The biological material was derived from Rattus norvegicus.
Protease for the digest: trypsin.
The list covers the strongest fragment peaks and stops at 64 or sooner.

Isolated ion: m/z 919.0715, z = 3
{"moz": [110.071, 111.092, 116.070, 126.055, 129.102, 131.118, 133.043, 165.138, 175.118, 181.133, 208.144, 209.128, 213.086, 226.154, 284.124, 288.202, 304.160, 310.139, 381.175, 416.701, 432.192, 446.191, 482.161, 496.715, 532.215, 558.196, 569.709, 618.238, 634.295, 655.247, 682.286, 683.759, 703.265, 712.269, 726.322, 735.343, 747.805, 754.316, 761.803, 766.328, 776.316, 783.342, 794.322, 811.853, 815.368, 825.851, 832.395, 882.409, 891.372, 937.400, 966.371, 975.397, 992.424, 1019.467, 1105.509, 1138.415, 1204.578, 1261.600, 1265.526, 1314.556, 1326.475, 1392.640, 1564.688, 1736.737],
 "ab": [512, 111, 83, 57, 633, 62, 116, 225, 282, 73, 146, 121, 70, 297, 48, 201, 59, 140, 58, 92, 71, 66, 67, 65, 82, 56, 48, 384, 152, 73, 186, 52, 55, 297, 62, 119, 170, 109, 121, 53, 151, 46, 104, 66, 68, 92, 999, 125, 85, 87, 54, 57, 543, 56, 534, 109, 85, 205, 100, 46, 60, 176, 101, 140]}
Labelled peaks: 175.118 (y1), 288.202 (y2), 209.128 (y3^2+), 634.295 (y5), 735.343 (y6), 832.395 (y7), 416.701 (y7^2+), 992.424 (y8), 496.715 (y8^2+), 1105.509 (y9), 1204.578 (y10), 1261.600 (y11), 1392.640 (y12), 1564.688 (y14), 1736.737 (y16), 937.400 (y17^2+), 1265.526 (y24^2+), 226.154 (b2), 783.342 (b8), 882.409 (b9), 1019.467 (b10), 682.286 (b14^2+), 747.805 (b15^2+), 776.316 (b16^2+), 825.851 (b17^2+), 815.368 (y7-NH3), 975.397 (y8-NH3), 208.144 (b2-H2O), 213.086 (int. PD), 284.124 (int. PDA), 310.139 (int. PPD), 381.175 (int. PPDA), 558.196 (int. PDAGGC[Carbamidomethyl]), 110.071 (H immonium), 133.043 (C(cam) immonium)
Candidates:
- KPPDAGGC[Carbamidomethyl]VHGDGDMGVLC[Carbamidomethyl]PTGC[Carbamidomethyl]ELR [99%]
Error: -2.0 ppm
Share of listed intensity explained: 66%
Backbone bonds with an ion: 16 of 25
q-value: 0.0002
Measured neutral mass: 2754.193 Da
Order not fixed by the main ion series: K1-P2, P3-C8, G11-D12, G13-D14, G22-C23